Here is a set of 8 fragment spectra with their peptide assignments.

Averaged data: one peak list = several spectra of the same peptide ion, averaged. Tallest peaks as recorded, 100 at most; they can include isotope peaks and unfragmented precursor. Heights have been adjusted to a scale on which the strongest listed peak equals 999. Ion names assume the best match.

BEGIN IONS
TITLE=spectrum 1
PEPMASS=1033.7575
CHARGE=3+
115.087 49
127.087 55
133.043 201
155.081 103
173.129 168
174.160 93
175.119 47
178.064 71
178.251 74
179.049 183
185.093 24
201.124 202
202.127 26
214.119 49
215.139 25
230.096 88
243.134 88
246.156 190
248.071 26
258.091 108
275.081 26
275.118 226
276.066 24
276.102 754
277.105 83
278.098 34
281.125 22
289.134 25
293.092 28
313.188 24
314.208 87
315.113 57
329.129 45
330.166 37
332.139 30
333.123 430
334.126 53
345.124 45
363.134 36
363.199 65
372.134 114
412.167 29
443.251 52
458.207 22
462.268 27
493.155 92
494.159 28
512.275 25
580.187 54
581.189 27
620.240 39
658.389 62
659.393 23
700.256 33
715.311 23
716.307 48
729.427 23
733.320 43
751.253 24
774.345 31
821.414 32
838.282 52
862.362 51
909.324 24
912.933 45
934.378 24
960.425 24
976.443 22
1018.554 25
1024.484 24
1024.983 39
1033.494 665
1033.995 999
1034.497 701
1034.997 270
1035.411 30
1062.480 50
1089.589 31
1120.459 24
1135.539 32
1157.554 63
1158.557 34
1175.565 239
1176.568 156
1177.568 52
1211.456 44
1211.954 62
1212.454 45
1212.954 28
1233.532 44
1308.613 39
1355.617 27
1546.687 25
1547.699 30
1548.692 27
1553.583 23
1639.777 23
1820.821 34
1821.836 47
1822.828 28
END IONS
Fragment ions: 179.049 is y1 +C[+57.0215] | 276.102 is y2 +P | 333.123 is y3 +G | 493.155 is y4 +C[+57.0215] | 580.187 is y5 +S | 751.253 is y7 +GN | 838.282 is y8 +S | 909.324 is y9 +A | 1553.583 is y15 | 201.124 is b2 +SL | 314.208 is b3 +L | 443.251 is b4 +E | 934.378 is b8 | 1062.480 is b9 +K | 1175.565 is b10 +L | 1546.687 is b13 +PC[+57.0215]N | 258.091 is y2-H2O | 315.113 is y3-H2O | 512.275 is b5-H2O | 1157.554 is b10-H2O | 173.129 is a2 | 1034.497 is a9 | 127.087 is internal-GP-CO | 155.081 is internal-GP | 215.139 is internal-LE-CO | 243.134 is internal-LE | 248.071 is internal-SC[+57.0215] | 275.081 is internal-C[+57.0215]N | 276.066 is internal-DC[+57.0215] | 289.134 is internal-C[+57.0215]K | 329.129 is internal-PC[+57.0215]A | 330.166 is internal-LES | 372.134 is internal-PC[+57.0215]N | 700.256 is internal-PC[+57.0215]NPC[+57.0215]A | 133.043 is Imm-C(cam) | 202.127 is b2 iso1 | 277.105 is y2 iso1 | 334.126 is y3 iso1 | 494.159 is y4 iso1 | 581.189 is y5 iso1 | 1158.557 is b10-H2O iso1 | 1176.568 is b10 iso1 | 1177.568 is b10 iso2 | 1547.699 is b13 iso1 | 1548.692 is b13 iso2
First choice: SLLESEDC[+57.0215]KLPC[+57.0215]NPC[+57.0215]ATTNASGNSC[+57.0215]GPC[+57.0215]
Reliability: confident, 99%
Other candidates: n/a
Formula: C120H195N37O49S5; Organism: Homo sapiens

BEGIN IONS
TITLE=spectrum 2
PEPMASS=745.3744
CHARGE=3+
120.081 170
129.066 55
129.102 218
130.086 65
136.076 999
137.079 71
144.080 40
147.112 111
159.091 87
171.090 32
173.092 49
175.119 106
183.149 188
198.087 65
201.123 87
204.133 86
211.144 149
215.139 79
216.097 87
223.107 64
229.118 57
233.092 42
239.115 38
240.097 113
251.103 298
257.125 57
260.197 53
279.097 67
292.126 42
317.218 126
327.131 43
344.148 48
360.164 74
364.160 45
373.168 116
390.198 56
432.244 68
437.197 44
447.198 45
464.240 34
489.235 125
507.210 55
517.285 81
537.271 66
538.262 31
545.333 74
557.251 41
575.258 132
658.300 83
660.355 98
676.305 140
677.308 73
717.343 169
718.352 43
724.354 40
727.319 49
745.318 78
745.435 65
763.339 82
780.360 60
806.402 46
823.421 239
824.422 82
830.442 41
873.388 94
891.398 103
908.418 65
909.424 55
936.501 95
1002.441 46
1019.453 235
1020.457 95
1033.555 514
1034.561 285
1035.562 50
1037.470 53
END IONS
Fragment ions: 147.112 is y1 +K | 204.133 is y2 +G | 317.218 is y3 +L | 432.244 is y4 +D | 545.333 is y5 +L | 660.355 is y6 +D | 823.421 is y7 +Y | 936.501 is y8 +L | 1033.555 is y9 +P | 517.285 is y9++ | 129.102 is y1-H2O | 130.086 is y1-NH3 | 344.148 is internal-DLD | 489.235 is internal-PLYD | 507.210 is internal-YDLD | 537.271 is internal-YPLY | 717.343 is internal-PLYDLD | 136.076 is Imm-Y | 137.079 is Imm-Y iso1 | 718.352 is internal-PLYDLD iso1 | 824.422 is y7 iso1 | 1034.561 is y9 iso1 | 1035.562 is y9 iso2
First choice: QIHSQTSQQYPLYDLDLGK
Reliability: confident, 99%
Other candidates: n/a
Formula: C99H152N26O33; Organism: Homo sapiens

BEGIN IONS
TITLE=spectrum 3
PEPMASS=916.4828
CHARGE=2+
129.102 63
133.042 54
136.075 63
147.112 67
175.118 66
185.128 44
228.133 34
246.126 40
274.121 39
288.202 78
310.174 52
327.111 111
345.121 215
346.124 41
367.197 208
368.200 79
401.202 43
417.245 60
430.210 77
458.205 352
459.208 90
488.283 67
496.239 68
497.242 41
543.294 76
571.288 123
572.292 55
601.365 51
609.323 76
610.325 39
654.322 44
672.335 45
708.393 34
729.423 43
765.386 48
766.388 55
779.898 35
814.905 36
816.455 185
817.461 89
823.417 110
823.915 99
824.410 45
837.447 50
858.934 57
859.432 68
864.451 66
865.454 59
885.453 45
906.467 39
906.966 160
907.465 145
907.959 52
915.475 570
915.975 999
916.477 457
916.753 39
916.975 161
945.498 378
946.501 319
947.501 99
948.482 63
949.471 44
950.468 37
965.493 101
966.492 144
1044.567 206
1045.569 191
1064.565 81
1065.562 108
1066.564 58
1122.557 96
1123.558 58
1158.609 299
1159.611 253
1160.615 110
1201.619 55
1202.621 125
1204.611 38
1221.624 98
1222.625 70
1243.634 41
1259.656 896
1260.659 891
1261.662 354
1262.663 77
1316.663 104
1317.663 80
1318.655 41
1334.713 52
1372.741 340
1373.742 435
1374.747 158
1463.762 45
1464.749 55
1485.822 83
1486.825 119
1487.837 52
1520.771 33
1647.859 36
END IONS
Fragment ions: 175.118 is y1 +R | 288.202 is y2 +I | 417.245 is y3 +E | 488.283 is y4 +A | 601.365 is y5 +L | 729.423 is y6 +Q | 816.455 is y7 +S | 945.498 is y8 +E | 1044.567 is y9 +V | 1158.609 is y10 +N | 1259.656 is y11 +T | 1372.741 is y12 +I | 1485.822 is y13 +L | 916.477 is parent++ | 817.461 is y7 iso1 | 916.975 is parent++ iso1 | 946.501 is y8 iso1 | 947.501 is y8 iso2 | 1045.569 is y9 iso1 | 1159.611 is y10 iso1 | 1160.615 is y10 iso2 | 1260.659 is y11 iso1 | 1261.662 is y11 iso2 | 1262.663 is y11 iso3 | 1373.742 is y12 iso1 | 1374.747 is y12 iso2 | 1486.825 is y13 iso1 | 1487.837 is y13 iso2
First choice: MQSLITNVESQLAEIR
Reliability: confident, 99%
Other candidates: n/a
Formula: C77H134N22O27S

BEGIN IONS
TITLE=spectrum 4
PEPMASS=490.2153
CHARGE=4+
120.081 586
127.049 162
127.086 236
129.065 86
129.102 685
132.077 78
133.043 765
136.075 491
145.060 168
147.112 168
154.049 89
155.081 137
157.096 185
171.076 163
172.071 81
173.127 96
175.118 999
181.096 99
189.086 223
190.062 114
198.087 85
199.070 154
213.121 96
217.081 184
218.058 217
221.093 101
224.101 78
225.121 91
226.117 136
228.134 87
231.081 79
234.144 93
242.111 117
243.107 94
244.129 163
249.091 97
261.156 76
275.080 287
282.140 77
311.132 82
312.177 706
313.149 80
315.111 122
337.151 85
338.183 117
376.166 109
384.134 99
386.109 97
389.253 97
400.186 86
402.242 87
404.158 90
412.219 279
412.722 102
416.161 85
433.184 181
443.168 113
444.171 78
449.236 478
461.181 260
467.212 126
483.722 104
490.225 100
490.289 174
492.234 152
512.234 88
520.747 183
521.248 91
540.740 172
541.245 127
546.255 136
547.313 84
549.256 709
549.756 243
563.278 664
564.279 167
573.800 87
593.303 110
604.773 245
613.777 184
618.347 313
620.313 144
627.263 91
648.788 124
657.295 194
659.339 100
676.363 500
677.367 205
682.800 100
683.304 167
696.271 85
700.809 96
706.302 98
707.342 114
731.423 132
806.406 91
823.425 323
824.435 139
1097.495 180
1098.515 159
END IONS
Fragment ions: 175.118 is y1 +R | 312.177 is y2 +H | 449.236 is y3 +H | 225.121 is y3++ | 563.278 is y4 +N | 282.140 is y4++ | 676.363 is y5 +L | 823.425 is y6 +F | 412.219 is y6++ | 492.234 is y7++ +C[+57.0215] | 520.747 is y8++ +G | 1097.495 is y9 +G | 549.256 is y9++ | 613.777 is y10++ +E | 657.295 is y11++ +S | 700.809 is y12++ +S | 145.060 is b2 +SG | 244.129 is b3 +V | 404.158 is b4 +C[+57.0215] | 461.181 is b5 +G | 546.255 is y4-NH3 | 659.339 is y5-NH3 | 806.406 is y6-NH3 | 483.722 is y7-NH3++ | 512.234 is y8-NH3++ | 540.740 is y9-NH3++ | 604.773 is y10-H2O++ | 127.049 is b2-H2O | 443.168 is b5-H2O | 376.166 is a4 | 433.184 is a5 | 127.086 is internal-GP-CO | 129.102 is internal-GV-CO | 155.081 is internal-GP | 157.096 is internal-GV | 189.086 is internal-SE-CO | 190.062 is internal-C[+57.0215]G-CO | 199.070 is internal-SE-H2O | 217.081 is internal-SE | 218.058 is internal-C[+57.0215]G | 224.101 is internal-GPS-H2O | 228.134 is internal-LN | 242.111 is internal-GPS | 261.156 is internal-FL | 275.080 is internal-GGC[+57.0215] | 315.111 is internal-C[+57.0215]GP | 120.081 is Imm-F | 133.043 is Imm-C(cam) | 412.722 is y6++ iso1 | 521.248 is y8++ iso1 | 541.245 is y9-NH3++ iso1 | 549.756 is y9++ iso1 | 564.279 is y4 iso1 | 677.367 is y5 iso1 | 824.435 is y6 iso1 | 1098.515 is y9 iso1
First choice: SGVC[+57.0215]GPSSEGGC[+57.0215]FLNHHR
Reliability: confident, 99%
Other candidates: n/a
Formula: C79H120N28O27S2

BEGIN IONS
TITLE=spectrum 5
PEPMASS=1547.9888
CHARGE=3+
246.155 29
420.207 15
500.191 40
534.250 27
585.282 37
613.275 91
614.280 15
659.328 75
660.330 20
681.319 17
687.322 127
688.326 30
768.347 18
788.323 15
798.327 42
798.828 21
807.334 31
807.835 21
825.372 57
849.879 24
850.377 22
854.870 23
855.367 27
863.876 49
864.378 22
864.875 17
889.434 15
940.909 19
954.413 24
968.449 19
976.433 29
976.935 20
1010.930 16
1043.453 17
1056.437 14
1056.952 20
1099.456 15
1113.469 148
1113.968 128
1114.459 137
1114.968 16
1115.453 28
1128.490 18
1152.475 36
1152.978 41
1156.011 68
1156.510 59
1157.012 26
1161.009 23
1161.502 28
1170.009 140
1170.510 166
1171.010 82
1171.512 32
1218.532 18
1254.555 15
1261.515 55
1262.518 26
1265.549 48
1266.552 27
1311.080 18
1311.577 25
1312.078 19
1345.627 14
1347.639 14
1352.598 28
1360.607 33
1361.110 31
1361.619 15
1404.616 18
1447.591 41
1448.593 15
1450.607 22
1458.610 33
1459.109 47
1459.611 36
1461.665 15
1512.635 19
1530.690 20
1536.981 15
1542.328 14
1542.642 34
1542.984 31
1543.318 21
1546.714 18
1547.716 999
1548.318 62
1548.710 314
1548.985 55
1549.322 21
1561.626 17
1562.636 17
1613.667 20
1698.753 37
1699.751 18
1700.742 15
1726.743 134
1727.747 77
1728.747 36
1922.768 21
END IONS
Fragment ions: 420.207 is y4 | 534.250 is y5 +N | 681.319 is y6 +F | 768.347 is y7 +S | 825.372 is y8 +G | 954.413 is y9 +E | 1261.515 is y11 +FC[+57.0215] | 1447.591 is y12 +W | 1561.626 is y13 +N | 1152.475 is y20++ | 1458.610 is y26++ | 687.322 is b6 | 1128.490 is b10 | 1265.549 is b11 +H | 1613.667 is b14 +SC[+57.0215]T | 807.334 is b14++ | 1726.743 is b15 +L | 863.876 is b15++ | 940.909 is b17++ +PG | 976.433 is b18++ +A | 1056.437 is b19++ +C[+57.0215] | 1113.469 is b20++ +N | 1170.009 is b21++ +I | 1218.532 is b22++ +P | 1311.080 is b24++ +AN | 1360.607 is b25++ +V | 798.327 is b14-H2O++ | 854.870 is b15-H2O++ | 855.367 is b15-NH3++ | 1161.009 is b21-H2O++ | 659.328 is a6 | 1698.753 is a15 | 500.191 is internal-PGAC[+57.0215]N | 613.275 is internal-PGAC[+57.0215]NI | 614.280 is internal-PGAC[+57.0215]NI iso1 | 660.330 is a6 iso1 | 688.326 is b6 iso1 | 798.828 is b14-H2O++ iso1 | 807.835 is b14++ iso1 | 864.378 is b15++ iso1 | 864.875 is b15++ iso2 | 976.935 is b18++ iso1 | 1056.952 is b19++ iso1 | 1113.968 is b20++ iso1 | 1114.459 is b20++ iso2 | 1114.968 is b20++ iso3 | 1152.978 is y20++ iso1 | 1161.502 is b21-H2O++ iso1 | 1170.510 is b21++ iso1 | 1171.010 is b21++ iso2 | 1171.512 is b21++ iso3 | 1262.518 is y11 iso1 | 1266.552 is b11 iso1 | 1311.577 is b24++ iso1 | 1312.078 is b24++ iso2 | 1361.110 is b25++ iso1 | 1361.619 is b25++ iso2 | 1448.593 is y12 iso1 | 1459.109 is y26++ iso1 | 1459.611 is y26++ iso2 | 1562.636 is y13 iso1 | 1699.751 is a15 iso1 | 1700.742 is a15 iso2 | 1727.747 is b15 iso1 | 1728.747 is b15 iso2
First choice: SSRPC[+57.0215]VPPSC[+57.0215]HSC[+57.0215]TLPGAC[+57.0215]NIPANVSNC[+57.0215]NWFC[+57.0215]EGSFNGSEK
Reliability: confident, 99%
Other candidates: n/a
Formula: C191H289N59O65S6; Organism: Homo sapiens

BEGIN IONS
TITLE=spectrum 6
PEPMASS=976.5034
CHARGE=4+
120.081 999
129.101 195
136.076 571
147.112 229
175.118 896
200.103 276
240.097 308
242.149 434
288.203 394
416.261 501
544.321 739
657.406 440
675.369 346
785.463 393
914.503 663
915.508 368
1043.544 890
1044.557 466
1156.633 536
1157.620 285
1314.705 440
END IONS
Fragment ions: 175.118 is y1 +R | 288.203 is y2 +I | 416.261 is y3 +Q | 544.321 is y4 +Q | 657.406 is y5 +L | 785.463 is y6 +Q | 914.503 is y7 +E | 1043.544 is y8 +E | 1156.633 is y9 +L | 1314.705 is y11 +SA | 200.103 is internal-QA | 242.149 is internal-QL | 136.076 is Imm-Y | 915.508 is y7 iso1 | 1044.557 is y8 iso1 | 1157.620 is y9 iso1
First choice: LEASLAETEGRYC[+57.0215]VQLSQIQAQISALEEQLQQIR
Reliability: probable, 90%
Other candidates: n/a
Formula: C166H276N48O58S; Organism: Homo sapiens

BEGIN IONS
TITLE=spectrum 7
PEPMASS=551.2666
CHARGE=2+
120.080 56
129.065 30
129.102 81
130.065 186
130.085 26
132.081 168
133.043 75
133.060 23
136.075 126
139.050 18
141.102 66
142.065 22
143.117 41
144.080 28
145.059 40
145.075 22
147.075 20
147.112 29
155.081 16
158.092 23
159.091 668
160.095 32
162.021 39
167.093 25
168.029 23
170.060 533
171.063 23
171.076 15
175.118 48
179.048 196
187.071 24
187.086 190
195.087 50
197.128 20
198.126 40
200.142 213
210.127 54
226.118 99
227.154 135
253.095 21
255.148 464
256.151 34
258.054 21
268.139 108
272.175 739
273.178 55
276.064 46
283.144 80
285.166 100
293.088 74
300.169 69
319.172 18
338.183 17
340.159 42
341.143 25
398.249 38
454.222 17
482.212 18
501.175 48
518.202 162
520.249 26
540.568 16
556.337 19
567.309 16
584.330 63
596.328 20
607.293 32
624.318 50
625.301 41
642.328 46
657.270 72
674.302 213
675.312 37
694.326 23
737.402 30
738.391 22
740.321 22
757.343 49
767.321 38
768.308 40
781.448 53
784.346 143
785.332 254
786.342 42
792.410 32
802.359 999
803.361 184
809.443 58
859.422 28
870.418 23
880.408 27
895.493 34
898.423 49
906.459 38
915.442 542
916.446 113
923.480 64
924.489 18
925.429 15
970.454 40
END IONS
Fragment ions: 179.048 is y1 +C[+57.0215] | 293.088 is y2 +N | 518.202 is y4 +PQ | 674.302 is y5 +R | 802.359 is y6 +Q | 915.442 is y7 +I | 300.169 is b2 +WI | 584.330 is b4 +QR | 809.443 is b6 +PQ | 923.480 is b7 +N | 276.064 is y2-NH3 | 501.175 is y4-NH3 | 657.270 is y5-NH3 | 785.332 is y6-NH3 | 898.423 is y7-NH3 | 567.309 is b4-NH3 | 792.410 is b6-NH3 | 906.459 is b7-NH3 | 272.175 is a2 | 556.337 is a4 | 781.448 is a6 | 895.493 is a7 | 198.126 is internal-PQ-CO | 226.118 is internal-PQ | 285.166 is internal-QR | 340.159 is internal-PQN | 398.249 is internal-IQR | 133.043 is Imm-C(cam) | 159.091 is Imm-W | 160.095 is Imm-W iso1 | 273.178 is a2 iso1 | 675.312 is y5 iso1 | 786.342 is y6-NH3 iso1 | 803.361 is y6 iso1 | 916.446 is y7 iso1 | 924.489 is b7 iso1
First choice: WIQRPQNC[+57.0215]
Reliability: confident, 99%
Other candidates: n/a
Formula: C47H72N16O13S; Organism: Homo sapiens

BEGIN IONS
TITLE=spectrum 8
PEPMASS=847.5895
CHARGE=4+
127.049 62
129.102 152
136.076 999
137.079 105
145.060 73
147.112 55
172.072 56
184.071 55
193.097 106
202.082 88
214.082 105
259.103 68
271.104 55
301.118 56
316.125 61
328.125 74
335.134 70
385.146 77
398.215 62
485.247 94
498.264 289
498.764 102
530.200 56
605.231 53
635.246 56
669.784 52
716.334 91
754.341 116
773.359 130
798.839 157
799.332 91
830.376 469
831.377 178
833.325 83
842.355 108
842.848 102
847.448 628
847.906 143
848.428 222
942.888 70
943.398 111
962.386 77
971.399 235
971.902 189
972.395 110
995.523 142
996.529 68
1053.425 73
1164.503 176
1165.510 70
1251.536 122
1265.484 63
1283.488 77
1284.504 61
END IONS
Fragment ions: 147.112 is y1 +K | 398.215 is y4 +GGH | 485.247 is y5 +S | 716.334 is y8 +GSS | 773.359 is y9 +G | 830.376 is y10 +G | 1164.503 is y14 | 1251.536 is y15 +S | 669.784 is y16++ +S | 798.839 is y20++ | 842.355 is y21++ +S | 942.888 is y24++ +GGS | 971.399 is y25++ +G | 833.325 is y43++++ | 145.060 is b2 +GS | 1283.488 is b18 | 129.102 is y1-H2O | 962.386 is y25-H2O++ | 127.049 is b2-H2O | 214.082 is b3-H2O | 301.118 is b4-H2O | 635.246 is b8-H2O | 1265.484 is b18-H2O | 172.072 is internal-GGG | 184.071 is internal-SGG-H2O | 202.082 is internal-SGG | 259.103 is internal-GGGS | 335.134 is internal-GGYG | 136.076 is Imm-Y | 137.079 is Imm-Y iso1 | 799.332 is y20++ iso1 | 831.377 is y10 iso1 | 842.848 is y21++ iso1 | 943.398 is y24++ iso1 | 971.902 is y25++ iso1 | 972.395 is y25++ iso2 | 1165.510 is y14 iso1 | 1284.504 is b18 iso1
First choice: GSSSGGYGGGSSGGGGGGYGGGSSGGGSSSGGGYGGGSSSGGHK
Reliability: probable, 90%
Other candidates: n/a
Formula: C130H191N47O61; Organism: Homo sapiens

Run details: Taxon: Homo sapiens. Ion dissociation was performed by HCD.